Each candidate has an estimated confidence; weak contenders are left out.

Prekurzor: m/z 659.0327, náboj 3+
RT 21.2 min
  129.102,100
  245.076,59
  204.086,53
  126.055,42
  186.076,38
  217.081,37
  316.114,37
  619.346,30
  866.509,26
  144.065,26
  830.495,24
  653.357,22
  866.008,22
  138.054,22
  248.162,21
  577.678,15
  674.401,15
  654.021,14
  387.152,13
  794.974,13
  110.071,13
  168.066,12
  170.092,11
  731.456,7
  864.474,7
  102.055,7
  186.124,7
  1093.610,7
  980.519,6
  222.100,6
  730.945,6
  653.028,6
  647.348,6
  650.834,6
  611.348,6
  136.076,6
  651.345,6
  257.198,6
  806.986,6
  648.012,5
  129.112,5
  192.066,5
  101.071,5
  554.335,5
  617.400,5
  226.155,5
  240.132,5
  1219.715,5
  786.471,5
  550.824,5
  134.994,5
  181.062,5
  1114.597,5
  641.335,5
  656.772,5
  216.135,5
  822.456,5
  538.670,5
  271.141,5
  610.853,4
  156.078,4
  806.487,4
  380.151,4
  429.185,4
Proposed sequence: DEAAQLKSAQTSKALGKKT
Probability: 90%
Modifications: none
Molecular formula: C83H147N25O30
Intensity explained: 40%
Bond coverage: 8 of 18
Protein: 28 kDa heat- and acid-stable phosphoprotein (LOC103518414, A0A3Q0JH19)
Species: Diaphorina citri
Neutral mass: 1974.076 Da
Residues whose order the peaks leave open: D1-E2, S8-K13, A14-K17, K18-T19
Peak assignments: imm Q (101.071), y1-H2O (102.055), a2 (217.081), b2 (245.076), y2 (248.162), internal AAQ (271.141), b3 (316.114), b4 (387.152), y17+++ (577.678), y6 (617.400), precursor-H2O+++ (653.028), precursor-NH3+++ (653.357), y13++ (674.401), y14++ (730.945), y15-NH3++ (786.471), y15++ (794.974), y16++ (830.495), b17++ (864.474), y17++ (866.008), y17++ 13C (866.509), y12 (1219.715)

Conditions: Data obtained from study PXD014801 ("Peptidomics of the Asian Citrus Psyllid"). The analysed material came from Diaphorina citri. These are peptides measured without any protease digest. Data acquired on Orbitrap Fusion Lumos.